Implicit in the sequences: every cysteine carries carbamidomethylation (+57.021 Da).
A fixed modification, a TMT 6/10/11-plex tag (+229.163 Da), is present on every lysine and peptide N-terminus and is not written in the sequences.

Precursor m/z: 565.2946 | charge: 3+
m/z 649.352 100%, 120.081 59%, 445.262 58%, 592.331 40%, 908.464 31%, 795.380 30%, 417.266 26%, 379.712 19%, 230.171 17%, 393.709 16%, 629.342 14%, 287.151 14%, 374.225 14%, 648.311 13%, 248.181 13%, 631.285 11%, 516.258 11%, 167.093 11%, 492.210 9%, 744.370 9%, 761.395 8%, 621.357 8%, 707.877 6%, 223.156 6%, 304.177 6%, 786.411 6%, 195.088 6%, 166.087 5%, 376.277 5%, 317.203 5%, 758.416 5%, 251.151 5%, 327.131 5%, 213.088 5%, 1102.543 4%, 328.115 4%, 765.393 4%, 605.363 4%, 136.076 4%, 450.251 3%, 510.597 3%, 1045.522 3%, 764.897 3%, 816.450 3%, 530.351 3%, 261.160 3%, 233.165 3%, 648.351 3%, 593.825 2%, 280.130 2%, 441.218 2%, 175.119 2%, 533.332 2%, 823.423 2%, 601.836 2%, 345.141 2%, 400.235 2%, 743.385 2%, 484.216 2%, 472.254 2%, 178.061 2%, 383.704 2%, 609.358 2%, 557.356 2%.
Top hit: SGAFGHLFRPDNF - 0.99
PTMs: only the fixed ones; Chemical formula: C76[13C]4H113N20[15N]O20; Matched intensity: 80%; Backbone bonds with an ion: 11 of 12; Protein: Tubulin beta-3 chain (Tubb3, Q9ERD7); Position in protein: 78-90; Neutral mass: 1692.862 Da; Peptide ends: one end was not made by the enzyme; Residues whose order the peaks leave open: P10-D11
Labelled peaks: 120.081 = immonium F; 166.087 = y1; 167.093 = internal GH-CO; 195.088 = internal GH; 213.088 = internal PD; 223.156 = internal HL-CO; 230.171 = intact tag; 233.165 = internal LF-CO; 251.151 = internal HL; 261.160 = internal LF; 280.130 = y2; 304.177 = internal FR; 317.203 = b1; 327.131 = internal PDN; 374.225 = b2; 393.709 = b6^2; 417.266 = a3; 445.262 = b3; 450.251 = b7^2; 492.210 = y4; 516.258 = internal FRPD; 592.331 = b4; 601.836 = b9^2; 621.357 = a5; 631.285 = y5-NH3; 648.311 = y5; 649.352 = b5; 707.877 = b11^2; 758.416 = a6; 764.897 = b12^2; 765.393 = b12^2+i; 786.411 = b6; 795.380 = y6; 908.464 = y7; 1045.522 = y8; 1102.543 = y9

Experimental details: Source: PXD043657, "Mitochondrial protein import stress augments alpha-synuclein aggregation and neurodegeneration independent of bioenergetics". Material from Mus musculus was analysed. Experimental condition: material: spinal cord, Triton X-100 insoluble fraction; extract: 0.5% Triton X-100 insoluble fraction. The peptides come from proteins digested with trypsin. Tandem mass spectra were obtained on Orbitrap Fusion Lumos.